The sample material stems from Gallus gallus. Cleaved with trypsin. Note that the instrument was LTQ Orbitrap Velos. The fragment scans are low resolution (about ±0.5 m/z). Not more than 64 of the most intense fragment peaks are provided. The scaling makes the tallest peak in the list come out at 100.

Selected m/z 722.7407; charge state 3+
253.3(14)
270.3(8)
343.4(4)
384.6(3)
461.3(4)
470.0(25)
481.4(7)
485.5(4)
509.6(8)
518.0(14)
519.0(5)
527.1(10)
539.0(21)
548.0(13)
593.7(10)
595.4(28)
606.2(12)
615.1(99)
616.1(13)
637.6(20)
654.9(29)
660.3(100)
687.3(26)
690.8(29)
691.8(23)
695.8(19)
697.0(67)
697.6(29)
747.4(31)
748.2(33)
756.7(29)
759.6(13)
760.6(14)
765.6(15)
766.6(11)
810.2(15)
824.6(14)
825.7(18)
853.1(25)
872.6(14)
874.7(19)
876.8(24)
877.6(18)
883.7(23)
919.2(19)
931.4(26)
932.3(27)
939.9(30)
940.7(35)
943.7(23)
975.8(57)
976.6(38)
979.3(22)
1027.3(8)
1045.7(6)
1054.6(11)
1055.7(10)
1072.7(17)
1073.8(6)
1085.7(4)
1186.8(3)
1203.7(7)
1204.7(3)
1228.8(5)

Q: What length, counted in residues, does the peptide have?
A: Residues: 19.

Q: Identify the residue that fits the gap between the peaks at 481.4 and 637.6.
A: A difference of 156.2 is observed; it matches arginine (R), residue mass 156.1.

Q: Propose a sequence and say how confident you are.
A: IRPNREGDREAIVSALLTR (0.99)

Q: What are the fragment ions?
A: 660.3 (y6), 615.1 (y11++), 470.0 (b8++ or b12+++), 943.7 (y9), 539.0 (b9-H2O++), 637.6 (b5), 1072.7 (y10), 765.6 (y14++), 872.6 (y8), 548.0 (b9++), 759.6 (y7), 270.3 (b2), 1027.3 (y18++), 481.4 (b4), 1073.8 (y10 13C), 1228.8 (y11)

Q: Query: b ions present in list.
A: b2, b4, b5 and b9.